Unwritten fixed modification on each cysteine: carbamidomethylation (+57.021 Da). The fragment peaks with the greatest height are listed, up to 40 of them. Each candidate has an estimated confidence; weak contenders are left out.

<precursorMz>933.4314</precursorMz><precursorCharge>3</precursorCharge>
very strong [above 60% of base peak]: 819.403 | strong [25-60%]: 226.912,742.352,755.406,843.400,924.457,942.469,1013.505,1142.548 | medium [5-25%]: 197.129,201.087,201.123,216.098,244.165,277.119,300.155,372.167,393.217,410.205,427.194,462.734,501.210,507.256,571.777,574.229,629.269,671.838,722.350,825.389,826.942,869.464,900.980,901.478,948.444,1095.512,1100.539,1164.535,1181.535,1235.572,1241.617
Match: AYHEQLSVSEITNACFEPSNQM[+15.9949]VK
Probability correct: 0.90
Mods: oxidation on M22
Chemical formula: C119H184N32O42S2
Monoisotopic mass: 2797.2687 Da
Intensity explained: 38%
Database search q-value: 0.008
Observed mass: 2797.272 Da
Order not shown by the fragments: A1-H3, S7-C15, S19-Q21, M22-K24
Peaks accounted for: 819.403 (y7) | 755.406 (y7-CH4SO) | 742.352 (b6) | 629.269 (b5) | 410.205 (y7^2+) | 1095.512 (y9) | 948.444 (y8) | 372.167 (b3) | 501.210 (b4) | 393.217 (y3) | 427.194 (int PSNQ) | 722.350 (y6) | 574.229 (int PSNQM[+15.9949])

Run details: Peptides were generated by digestion with trypsin. Acquisition: HCD on Orbitrap Exploris 480.